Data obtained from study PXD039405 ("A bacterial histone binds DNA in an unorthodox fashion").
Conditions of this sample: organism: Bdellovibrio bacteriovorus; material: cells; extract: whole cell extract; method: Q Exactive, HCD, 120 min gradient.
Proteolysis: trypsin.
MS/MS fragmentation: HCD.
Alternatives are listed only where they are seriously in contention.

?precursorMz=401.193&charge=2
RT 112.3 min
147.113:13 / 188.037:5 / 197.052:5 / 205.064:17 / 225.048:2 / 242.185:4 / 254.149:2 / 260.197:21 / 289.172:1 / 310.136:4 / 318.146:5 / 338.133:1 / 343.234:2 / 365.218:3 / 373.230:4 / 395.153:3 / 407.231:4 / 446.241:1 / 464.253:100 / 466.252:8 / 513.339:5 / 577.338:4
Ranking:
#1 SYSGPYK (more likely than not, 80%)
Observed mass: 800.371 Da
Fragment assignments: {"y1": 147.113, "a3": 310.136, "int. GPY": 318.146, "b3": 338.133, "b4": 395.153, "y3": 407.231, "y4-H2O": 446.241, "y4": 464.253}